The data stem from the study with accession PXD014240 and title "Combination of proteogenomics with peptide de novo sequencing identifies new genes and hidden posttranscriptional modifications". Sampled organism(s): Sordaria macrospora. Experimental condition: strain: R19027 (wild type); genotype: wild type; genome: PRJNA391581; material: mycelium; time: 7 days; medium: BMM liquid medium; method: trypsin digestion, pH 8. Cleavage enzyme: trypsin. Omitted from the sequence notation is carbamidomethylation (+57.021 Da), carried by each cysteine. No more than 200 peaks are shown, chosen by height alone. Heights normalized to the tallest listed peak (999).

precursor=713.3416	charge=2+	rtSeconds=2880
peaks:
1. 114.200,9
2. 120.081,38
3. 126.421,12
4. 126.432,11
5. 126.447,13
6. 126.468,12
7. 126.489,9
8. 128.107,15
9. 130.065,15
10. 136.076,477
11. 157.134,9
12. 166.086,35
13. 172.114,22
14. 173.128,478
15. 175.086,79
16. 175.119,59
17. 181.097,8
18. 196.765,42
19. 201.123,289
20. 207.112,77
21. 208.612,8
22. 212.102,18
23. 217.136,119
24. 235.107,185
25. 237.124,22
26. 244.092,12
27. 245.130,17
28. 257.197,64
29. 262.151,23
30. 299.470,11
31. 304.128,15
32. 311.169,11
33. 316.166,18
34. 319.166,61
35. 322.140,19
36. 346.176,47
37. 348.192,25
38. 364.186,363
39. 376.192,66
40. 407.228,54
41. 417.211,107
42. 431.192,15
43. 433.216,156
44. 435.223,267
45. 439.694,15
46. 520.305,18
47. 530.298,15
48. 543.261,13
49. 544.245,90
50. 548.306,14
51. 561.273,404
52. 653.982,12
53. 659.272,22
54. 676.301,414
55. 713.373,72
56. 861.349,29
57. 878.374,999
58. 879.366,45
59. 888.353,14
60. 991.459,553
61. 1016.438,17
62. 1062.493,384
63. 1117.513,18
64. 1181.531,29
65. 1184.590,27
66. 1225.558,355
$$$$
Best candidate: SIYAIW(ox)DQGNSR
Estimated probability: 90%
Modified residues: oxidation on W6
Chemical formula: C62H92N18O21
Precursor error: +0.1 ppm
Intensity explained: 86%
Cleavages seen: 10 of 11
From protein: Peptidase A1 domain-containing protein (SMACR_07843, A0A8S8ZLD4)
Taxon: Sordaria macrospora
Fragment matches: imm. Y (136.076), a2 (173.128), y1 (175.119), b2 (201.123), YA-CO internal (207.112), YA internal (235.107), DQ internal (244.092), y2 (262.151), IW(ox) internal (316.166), b3-H2O (346.176), IYA internal (348.192), b3 (364.186), y3 (376.192), a4 (407.228), b4-H2O (417.211), IW(ox)D internal (431.192), y4 (433.216), b4 (435.223), y7(2+) (439.694), b5-H2O (530.298), y5-H2O (543.261), y5-NH3 (544.245), b5 (548.306), y5 (561.273), y6-NH3 (659.272), y6 (676.301), y7-NH3 (861.349), y7 (878.374), y8 (991.459), y9 (1062.493), y10 (1225.558)